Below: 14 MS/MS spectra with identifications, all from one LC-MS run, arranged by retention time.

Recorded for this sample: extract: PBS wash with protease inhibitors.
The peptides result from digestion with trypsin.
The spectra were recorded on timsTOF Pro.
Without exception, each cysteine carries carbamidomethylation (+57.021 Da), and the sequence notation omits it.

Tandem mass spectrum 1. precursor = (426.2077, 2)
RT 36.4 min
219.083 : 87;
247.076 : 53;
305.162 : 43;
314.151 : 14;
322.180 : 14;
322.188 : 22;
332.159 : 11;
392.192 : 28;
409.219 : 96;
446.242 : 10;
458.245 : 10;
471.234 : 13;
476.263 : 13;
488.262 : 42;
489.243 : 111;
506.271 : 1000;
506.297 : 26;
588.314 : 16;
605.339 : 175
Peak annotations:
m/z 322.188: y2
m/z 409.219: y3
m/z 506.271: y4
m/z 605.339: y5
m/z 247.076: b2
m/z 305.162: y2-NH3
m/z 392.192: y3-NH3
m/z 488.262: y4-H2O
m/z 489.243: y4-NH3
m/z 588.314: y5-NH3
m/z 219.083: a2
m/z 314.151: internal PSF-H2O
m/z 332.159: internal PSF
Top candidate: DMVPSFR
Assignment confidence: 0.98
Not ruled out: none close

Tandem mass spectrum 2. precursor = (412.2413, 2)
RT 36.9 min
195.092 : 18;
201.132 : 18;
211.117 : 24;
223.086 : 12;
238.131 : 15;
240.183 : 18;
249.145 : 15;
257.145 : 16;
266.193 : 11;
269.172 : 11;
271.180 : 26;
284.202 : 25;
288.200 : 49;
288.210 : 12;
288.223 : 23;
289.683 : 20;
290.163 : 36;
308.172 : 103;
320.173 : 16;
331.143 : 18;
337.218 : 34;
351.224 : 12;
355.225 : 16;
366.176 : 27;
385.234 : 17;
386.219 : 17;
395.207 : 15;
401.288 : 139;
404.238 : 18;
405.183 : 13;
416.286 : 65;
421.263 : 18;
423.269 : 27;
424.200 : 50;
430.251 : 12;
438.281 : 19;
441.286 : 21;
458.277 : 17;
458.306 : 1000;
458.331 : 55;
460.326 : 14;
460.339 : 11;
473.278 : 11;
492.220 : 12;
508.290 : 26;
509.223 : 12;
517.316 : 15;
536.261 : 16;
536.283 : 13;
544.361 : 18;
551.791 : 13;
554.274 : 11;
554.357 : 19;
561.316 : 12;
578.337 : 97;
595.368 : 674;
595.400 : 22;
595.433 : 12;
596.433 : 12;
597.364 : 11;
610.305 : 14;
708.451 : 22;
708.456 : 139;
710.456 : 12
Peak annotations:
m/z 288.200: y2
m/z 401.288: y3
m/z 458.306: y4
m/z 595.368: y5
m/z 708.451: y6
m/z 366.176: b3
m/z 536.283: b5
m/z 271.180: y2-NH3
m/z 441.286: y4-NH3
m/z 578.337: y5-NH3
m/z 508.290: a5
m/z 308.172: internal LHG
Top candidate: DLHGILR
Assignment confidence: 0.95
Not ruled out: none close

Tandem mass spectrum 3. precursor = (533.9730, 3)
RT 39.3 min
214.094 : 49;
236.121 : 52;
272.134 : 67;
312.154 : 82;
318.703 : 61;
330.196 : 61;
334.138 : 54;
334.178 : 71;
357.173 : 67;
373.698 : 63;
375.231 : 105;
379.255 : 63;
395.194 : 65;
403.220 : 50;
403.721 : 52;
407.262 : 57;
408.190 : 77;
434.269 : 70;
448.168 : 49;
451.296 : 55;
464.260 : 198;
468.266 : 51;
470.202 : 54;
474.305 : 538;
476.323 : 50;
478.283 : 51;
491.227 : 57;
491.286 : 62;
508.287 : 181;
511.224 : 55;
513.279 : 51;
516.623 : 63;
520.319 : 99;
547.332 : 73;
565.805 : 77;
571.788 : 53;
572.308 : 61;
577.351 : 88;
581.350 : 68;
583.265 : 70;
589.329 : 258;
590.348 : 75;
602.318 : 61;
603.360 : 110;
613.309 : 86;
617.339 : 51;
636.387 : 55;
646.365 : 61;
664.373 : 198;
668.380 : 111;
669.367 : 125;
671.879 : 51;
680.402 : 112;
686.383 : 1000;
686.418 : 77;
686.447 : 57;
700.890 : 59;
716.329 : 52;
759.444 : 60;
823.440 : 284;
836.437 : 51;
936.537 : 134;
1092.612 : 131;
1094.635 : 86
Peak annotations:
m/z 375.231: y3
m/z 474.305: y4
m/z 589.329: y5
m/z 686.383: y6
m/z 823.440: y7
m/z 936.537: y8
m/z 1092.612: y10
m/z 603.360: y11^2+
m/z 671.879: y12^2+
m/z 508.287: b5
m/z 664.373: b7
m/z 572.308: y5-NH3
m/z 668.380: y6-H2O
m/z 669.367: y6-NH3
m/z 403.220: y7-H2O^2+
m/z 646.365: b7-H2O
m/z 759.444: b8-H2O
m/z 312.154: internal PDV
Top candidate: SIGHLGVLHPDVISR
Assignment confidence: 0.99
Not ruled out: none close

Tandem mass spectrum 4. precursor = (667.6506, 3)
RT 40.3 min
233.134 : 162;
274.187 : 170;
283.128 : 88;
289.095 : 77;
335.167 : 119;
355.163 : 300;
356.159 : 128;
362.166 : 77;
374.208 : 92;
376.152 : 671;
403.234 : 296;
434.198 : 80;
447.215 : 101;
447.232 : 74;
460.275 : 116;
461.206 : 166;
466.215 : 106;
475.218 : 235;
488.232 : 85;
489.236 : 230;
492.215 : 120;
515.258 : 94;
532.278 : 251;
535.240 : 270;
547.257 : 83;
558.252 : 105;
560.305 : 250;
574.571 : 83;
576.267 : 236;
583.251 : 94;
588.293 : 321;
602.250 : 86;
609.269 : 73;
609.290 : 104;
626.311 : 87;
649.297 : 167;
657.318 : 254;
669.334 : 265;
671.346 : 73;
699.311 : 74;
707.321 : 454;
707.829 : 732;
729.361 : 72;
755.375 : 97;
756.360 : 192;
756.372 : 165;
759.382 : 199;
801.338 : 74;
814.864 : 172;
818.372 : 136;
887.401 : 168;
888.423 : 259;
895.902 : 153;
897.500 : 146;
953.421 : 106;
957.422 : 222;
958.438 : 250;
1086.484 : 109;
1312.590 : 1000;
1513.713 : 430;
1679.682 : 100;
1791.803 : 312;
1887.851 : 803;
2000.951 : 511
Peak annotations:
m/z 274.187: y2
m/z 403.234: y3
m/z 532.278: y4
m/z 669.334: y5
m/z 335.167: y5^2+
m/z 756.360: y6
m/z 887.401: y7
m/z 958.438: y8
m/z 1086.484: y9
m/z 1312.590: y11
m/z 707.321: y12^2+
m/z 895.902: y15^2+
m/z 1887.851: y16
m/z 374.208: b3
m/z 489.236: b4
m/z 588.293: b5
m/z 535.240: y9-NH3^2+
m/z 671.346: b6-H2O
m/z 560.305: a5
m/z 355.163: internal PEQ
m/z 376.152: internal PYD
m/z 475.218: internal PYDV
m/z 576.267: internal PYDVT
Top candidate: LPYDVTPEQAMSHEEVR
Assignment confidence: 0.99
Not ruled out: none close

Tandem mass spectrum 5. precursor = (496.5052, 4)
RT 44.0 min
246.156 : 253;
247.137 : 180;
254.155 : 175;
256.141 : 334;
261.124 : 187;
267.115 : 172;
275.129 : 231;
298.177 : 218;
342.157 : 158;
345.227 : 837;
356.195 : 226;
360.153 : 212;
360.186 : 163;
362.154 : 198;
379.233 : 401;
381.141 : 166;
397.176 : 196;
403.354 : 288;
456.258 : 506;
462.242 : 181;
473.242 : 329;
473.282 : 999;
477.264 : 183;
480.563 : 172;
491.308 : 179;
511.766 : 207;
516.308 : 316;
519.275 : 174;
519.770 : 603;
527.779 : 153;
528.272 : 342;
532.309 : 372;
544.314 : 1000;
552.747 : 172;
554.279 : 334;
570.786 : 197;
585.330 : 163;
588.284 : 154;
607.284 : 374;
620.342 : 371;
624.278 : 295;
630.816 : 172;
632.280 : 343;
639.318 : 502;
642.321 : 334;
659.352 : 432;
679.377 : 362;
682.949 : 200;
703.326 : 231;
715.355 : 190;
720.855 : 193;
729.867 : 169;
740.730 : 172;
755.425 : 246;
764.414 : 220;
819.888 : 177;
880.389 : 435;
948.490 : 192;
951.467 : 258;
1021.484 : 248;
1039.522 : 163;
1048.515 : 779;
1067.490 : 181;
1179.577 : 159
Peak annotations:
m/z 246.156: y2
m/z 345.227: y3
m/z 473.282: y4
m/z 544.314: y5
m/z 659.352: y6
m/z 519.770: y9^2+
m/z 261.124: b2
m/z 473.242: b8^2+
m/z 480.563: b12^3+
m/z 819.888: b14^2+
m/z 456.258: y4-NH3
m/z 642.321: y6-NH3
m/z 356.195: b3-H2O
m/z 298.177: internal PLS
Top candidate: YPLSVFTHHELDAQVAR
Assignment confidence: 0.90
Not ruled out: none close

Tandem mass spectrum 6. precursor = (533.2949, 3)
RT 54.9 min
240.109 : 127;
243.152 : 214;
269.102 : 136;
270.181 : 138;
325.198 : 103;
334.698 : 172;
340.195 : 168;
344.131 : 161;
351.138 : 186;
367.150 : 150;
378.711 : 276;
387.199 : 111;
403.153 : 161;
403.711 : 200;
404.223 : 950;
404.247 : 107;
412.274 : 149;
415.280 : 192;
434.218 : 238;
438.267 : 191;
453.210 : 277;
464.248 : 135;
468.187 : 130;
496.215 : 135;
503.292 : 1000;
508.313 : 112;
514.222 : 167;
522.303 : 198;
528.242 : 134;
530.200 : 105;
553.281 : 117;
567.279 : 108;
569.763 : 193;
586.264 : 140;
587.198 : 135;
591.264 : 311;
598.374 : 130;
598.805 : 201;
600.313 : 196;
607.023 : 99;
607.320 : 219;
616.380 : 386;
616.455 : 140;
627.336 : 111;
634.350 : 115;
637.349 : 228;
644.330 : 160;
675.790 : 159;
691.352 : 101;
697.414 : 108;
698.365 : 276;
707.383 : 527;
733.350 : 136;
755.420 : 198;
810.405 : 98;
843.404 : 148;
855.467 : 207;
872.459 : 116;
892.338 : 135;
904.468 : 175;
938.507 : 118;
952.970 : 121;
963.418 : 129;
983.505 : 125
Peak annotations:
m/z 404.223: y4
m/z 503.292: y5
m/z 616.380: y6
m/z 607.320: y11^2+
m/z 522.303: b5
m/z 707.383: b7
m/z 387.199: y4-NH3
m/z 598.374: y6-H2O
m/z 598.805: y11-NH3^2+
m/z 755.420: y14-NH3^2+
Top candidate: ASLIHNAFQLVTAGR
Assignment confidence: 0.90
Not ruled out: none close

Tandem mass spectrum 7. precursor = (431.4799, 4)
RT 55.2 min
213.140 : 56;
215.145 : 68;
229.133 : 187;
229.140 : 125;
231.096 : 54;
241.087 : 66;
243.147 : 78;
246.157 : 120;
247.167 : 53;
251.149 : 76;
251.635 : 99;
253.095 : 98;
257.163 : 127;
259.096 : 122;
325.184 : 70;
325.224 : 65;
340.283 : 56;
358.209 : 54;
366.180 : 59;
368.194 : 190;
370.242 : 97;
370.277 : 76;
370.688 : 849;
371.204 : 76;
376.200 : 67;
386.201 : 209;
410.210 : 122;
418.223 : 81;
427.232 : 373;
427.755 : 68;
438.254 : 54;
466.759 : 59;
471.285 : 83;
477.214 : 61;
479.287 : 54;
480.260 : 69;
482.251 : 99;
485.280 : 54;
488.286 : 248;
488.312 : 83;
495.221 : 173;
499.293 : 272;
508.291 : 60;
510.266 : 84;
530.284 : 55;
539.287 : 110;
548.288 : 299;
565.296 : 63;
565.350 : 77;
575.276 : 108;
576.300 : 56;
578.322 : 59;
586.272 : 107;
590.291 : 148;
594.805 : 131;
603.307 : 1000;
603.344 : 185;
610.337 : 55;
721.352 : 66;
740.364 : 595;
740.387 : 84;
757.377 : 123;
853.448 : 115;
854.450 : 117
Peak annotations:
m/z 246.157: y2
m/z 488.286: y4
m/z 603.307: y5
m/z 740.364: y6
m/z 370.688: y6^2+
m/z 853.448: y7
m/z 427.232: y7^2+
m/z 548.288: y9^2+
m/z 257.163: b2
m/z 386.201: b3
m/z 499.293: b4
m/z 757.377: b6
m/z 229.133: y2-NH3
m/z 586.272: y5-NH3
m/z 418.223: y7-H2O^2+
m/z 539.287: y9-H2O^2+
m/z 368.194: b3-H2O
m/z 358.209: a3
m/z 251.149: internal LH
m/z 253.095: internal HD
m/z 366.180: internal LHD
m/z 495.221: internal HDLE
m/z 854.450: y7 isotope
Top candidate: KQELEEILHDLEAR
Assignment confidence: 0.99
Not ruled out: none close

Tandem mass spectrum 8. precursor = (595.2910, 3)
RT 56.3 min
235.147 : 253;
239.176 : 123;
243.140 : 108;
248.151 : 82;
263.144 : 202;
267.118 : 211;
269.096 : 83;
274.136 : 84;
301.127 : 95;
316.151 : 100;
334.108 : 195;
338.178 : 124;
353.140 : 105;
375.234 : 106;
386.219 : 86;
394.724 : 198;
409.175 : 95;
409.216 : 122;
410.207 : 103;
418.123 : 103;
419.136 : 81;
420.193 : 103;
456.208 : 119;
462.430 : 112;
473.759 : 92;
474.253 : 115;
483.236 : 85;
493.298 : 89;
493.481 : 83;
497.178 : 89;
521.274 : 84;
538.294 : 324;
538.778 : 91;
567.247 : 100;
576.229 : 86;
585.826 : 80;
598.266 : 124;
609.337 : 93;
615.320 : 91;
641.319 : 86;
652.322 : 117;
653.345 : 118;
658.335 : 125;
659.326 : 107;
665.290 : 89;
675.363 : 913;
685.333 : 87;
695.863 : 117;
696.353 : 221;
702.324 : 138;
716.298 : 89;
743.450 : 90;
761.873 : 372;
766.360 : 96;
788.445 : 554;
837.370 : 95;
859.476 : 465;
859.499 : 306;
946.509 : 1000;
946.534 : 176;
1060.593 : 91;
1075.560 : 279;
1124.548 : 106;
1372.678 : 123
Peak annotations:
m/z 375.234: y3
m/z 538.294: y4
m/z 675.363: y5
m/z 338.178: y5^2+
m/z 788.445: y6
m/z 394.724: y6^2+
m/z 859.476: y7
m/z 946.509: y8
m/z 473.759: y8^2+
m/z 1075.560: y9
m/z 695.863: y12^2+
m/z 521.274: y4-NH3
m/z 658.335: y5-NH3
m/z 585.826: y10-H2O^2+
m/z 1372.678: y12-H2O
m/z 235.147: a2
m/z 301.127: internal HY
m/z 316.151: internal SDL
m/z 334.108: internal MSD
m/z 409.216: internal SALH
Top candidate: VYMSDLESALHYSLR
Assignment confidence: 0.99
Not ruled out: none close

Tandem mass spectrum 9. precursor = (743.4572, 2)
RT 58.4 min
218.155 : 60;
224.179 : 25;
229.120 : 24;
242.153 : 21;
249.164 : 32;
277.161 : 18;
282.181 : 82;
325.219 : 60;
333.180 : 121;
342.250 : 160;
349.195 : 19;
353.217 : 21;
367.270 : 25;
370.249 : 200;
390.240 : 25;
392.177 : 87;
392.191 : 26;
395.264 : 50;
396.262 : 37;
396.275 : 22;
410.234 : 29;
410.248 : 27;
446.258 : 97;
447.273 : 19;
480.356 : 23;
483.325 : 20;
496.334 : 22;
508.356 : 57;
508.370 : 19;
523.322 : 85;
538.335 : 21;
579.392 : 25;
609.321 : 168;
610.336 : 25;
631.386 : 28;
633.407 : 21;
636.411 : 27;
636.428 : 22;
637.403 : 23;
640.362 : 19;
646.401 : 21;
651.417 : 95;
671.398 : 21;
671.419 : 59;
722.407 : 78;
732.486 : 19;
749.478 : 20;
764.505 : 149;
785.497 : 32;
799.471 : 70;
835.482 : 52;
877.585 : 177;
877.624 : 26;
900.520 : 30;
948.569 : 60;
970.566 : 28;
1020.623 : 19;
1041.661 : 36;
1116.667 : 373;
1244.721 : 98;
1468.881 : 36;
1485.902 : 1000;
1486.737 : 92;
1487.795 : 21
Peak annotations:
m/z 333.180: y3
m/z 446.258: y4
m/z 609.321: y5
m/z 722.407: y6
m/z 835.482: y7
m/z 948.569: y8
m/z 1116.667: y10
m/z 1244.721: y12
m/z 370.249: b4
m/z 538.335: b6
m/z 651.417: b7
m/z 764.505: b8
m/z 877.585: b9
m/z 224.179: b2-H2O
m/z 282.181: b3-NH3
m/z 353.217: b4-NH3
m/z 633.407: b7-H2O
m/z 342.250: a4
m/z 1485.902: p
m/z 229.120: internal ID
m/z 390.240: internal LLY
m/z 395.264: internal PALL
Top candidate: KIGAPALLLYIDAK
Assignment confidence: 0.99
Not ruled out: none close

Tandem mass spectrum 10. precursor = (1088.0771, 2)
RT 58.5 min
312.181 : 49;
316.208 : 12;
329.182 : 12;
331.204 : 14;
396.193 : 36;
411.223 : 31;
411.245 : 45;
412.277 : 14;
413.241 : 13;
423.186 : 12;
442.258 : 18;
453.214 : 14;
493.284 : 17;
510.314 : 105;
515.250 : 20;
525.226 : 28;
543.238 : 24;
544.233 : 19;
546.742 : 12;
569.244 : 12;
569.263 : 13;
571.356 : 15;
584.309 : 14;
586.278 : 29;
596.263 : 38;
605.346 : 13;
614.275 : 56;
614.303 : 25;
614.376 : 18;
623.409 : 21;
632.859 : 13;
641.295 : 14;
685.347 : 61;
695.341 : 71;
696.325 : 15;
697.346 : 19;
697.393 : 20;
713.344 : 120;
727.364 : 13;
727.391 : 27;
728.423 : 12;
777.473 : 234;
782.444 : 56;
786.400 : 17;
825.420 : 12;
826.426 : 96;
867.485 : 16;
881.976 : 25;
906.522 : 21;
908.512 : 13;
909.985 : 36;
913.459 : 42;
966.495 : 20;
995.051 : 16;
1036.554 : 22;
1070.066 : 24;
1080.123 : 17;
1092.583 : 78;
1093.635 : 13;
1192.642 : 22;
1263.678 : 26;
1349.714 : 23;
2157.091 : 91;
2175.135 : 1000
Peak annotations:
m/z 312.181: y2
m/z 411.245: y3
m/z 510.314: y4
m/z 777.473: y7
m/z 906.522: y8
m/z 1092.583: y10
m/z 1349.714: y13
m/z 909.985: y18^2+
m/z 995.051: y20^2+
m/z 543.238: b6
m/z 614.275: b7
m/z 713.344: b8
m/z 826.426: b9
m/z 913.459: b10
m/z 493.284: y4-NH3
m/z 396.193: b5-H2O
m/z 525.226: b6-H2O
m/z 596.263: b7-H2O
m/z 695.341: b8-H2O
m/z 966.495: b11-H2O
m/z 586.278: a7
m/z 685.347: a8
m/z 2175.135: p
m/z 413.241: internal EAVL
Top candidate: EGGLGEAVLSAVGEEPGIVVHR
Assignment confidence: 0.99
Not ruled out: none close

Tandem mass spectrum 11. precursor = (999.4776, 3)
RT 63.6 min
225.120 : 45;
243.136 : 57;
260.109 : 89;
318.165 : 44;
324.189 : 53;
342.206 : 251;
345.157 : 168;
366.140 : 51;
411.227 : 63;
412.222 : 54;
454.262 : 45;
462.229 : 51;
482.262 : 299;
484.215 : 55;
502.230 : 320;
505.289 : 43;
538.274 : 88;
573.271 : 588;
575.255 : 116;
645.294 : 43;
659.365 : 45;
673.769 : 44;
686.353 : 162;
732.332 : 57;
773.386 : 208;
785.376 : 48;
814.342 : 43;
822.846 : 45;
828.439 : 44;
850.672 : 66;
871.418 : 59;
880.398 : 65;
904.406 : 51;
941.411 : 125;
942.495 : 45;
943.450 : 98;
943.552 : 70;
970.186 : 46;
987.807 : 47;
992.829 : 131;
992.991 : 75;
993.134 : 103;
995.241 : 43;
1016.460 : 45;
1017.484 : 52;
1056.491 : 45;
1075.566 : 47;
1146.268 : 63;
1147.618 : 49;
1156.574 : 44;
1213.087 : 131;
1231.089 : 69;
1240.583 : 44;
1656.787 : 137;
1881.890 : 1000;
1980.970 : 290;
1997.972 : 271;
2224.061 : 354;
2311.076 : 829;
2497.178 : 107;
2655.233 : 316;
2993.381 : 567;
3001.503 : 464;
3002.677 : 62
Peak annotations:
m/z 1075.566: y9
m/z 538.274: y9^2+
m/z 1881.890: y16
m/z 1980.970: y17
m/z 2224.061: y19
m/z 2311.076: y20
m/z 2655.233: y23
m/z 243.136: b2
m/z 342.206: b3
m/z 502.230: b4
m/z 573.271: b5
m/z 686.353: b6
m/z 773.386: b7
m/z 1016.460: b9
m/z 225.120: b2-H2O
m/z 324.189: b3-H2O
m/z 484.215: b4-H2O
m/z 260.109: internal VC
m/z 345.157: internal CAI
Top candidate: [Acetyl]-SLVCAISNEVPEHPCVSPVSNQVFER
Assignment confidence: 0.90
Not ruled out: none close

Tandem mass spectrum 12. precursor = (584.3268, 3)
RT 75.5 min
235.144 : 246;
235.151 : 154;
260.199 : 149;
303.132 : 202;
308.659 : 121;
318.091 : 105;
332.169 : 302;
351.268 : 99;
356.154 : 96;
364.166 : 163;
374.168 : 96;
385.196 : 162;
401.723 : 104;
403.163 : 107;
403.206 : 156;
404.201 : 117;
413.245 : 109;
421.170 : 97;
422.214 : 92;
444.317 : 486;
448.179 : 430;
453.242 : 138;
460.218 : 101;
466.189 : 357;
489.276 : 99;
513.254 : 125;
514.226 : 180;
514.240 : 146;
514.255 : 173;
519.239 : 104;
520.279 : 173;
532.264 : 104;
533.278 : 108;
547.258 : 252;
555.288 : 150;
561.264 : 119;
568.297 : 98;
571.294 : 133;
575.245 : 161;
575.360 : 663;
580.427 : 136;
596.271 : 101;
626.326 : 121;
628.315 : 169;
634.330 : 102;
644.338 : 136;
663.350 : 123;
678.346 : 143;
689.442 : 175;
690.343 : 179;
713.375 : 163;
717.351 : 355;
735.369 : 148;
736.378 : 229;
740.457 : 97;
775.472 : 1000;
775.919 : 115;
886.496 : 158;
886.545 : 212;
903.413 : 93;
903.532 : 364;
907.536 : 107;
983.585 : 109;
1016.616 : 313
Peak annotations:
m/z 260.199: y2
m/z 444.317: y4
m/z 575.360: y5
m/z 775.472: y7
m/z 903.532: y8
m/z 1016.616: y9
m/z 520.279: b5
m/z 634.330: b6
m/z 735.369: b7
m/z 886.496: y8-NH3
m/z 717.351: b7-H2O
m/z 303.132: internal SNT
Top candidate: AVVYSNTIQSIMAIIK
Assignment confidence: 0.99
Not ruled out: none close

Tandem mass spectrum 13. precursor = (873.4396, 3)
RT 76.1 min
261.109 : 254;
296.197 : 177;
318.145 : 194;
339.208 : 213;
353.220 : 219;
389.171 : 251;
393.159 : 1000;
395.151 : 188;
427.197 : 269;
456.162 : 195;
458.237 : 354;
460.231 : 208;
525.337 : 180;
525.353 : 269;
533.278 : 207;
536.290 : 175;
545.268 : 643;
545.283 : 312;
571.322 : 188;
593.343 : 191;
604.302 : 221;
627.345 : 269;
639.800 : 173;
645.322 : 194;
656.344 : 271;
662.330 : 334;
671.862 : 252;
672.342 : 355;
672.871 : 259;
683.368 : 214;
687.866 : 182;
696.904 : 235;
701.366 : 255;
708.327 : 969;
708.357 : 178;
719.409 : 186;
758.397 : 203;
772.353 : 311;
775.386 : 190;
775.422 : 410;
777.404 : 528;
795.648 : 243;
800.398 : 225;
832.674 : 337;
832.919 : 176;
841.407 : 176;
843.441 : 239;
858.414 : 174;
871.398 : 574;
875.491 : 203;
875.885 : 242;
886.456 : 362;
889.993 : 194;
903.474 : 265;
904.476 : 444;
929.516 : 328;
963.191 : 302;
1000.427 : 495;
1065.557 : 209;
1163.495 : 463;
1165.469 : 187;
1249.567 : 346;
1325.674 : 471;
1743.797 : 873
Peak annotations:
m/z 458.237: y4
m/z 545.268: y5
m/z 708.327: y6
m/z 871.398: y7
m/z 1000.427: y8
m/z 1163.495: y9
m/z 533.278: b5
m/z 427.197: y7-H2O^2+
Top candidate: TFNVALLQPASVTIYEYYSPDAR
Assignment confidence: 0.90
Not ruled out: none close

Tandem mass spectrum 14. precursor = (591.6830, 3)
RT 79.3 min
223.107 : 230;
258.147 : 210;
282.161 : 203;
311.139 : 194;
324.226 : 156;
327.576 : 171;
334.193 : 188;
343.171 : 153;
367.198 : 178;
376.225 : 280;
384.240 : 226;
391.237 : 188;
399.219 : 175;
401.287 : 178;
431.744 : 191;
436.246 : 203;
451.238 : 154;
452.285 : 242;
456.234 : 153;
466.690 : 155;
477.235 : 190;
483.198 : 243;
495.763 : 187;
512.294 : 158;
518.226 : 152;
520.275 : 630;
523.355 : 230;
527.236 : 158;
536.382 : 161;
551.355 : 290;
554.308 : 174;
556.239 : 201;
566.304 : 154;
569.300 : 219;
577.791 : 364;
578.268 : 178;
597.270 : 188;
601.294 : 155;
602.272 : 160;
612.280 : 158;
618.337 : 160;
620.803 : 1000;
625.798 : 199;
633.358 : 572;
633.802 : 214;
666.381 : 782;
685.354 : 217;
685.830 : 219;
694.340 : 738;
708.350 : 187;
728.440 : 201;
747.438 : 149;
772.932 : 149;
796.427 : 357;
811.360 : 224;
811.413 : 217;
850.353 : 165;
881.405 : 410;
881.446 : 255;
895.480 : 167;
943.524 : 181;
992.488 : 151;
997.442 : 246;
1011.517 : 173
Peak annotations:
m/z 520.275: y4
m/z 633.358: y5
m/z 796.427: y6
m/z 895.480: y7
m/z 536.382: b5
Top candidate: LVPLLQVDVYIFEPK
Assignment confidence: 0.90
Not ruled out: none close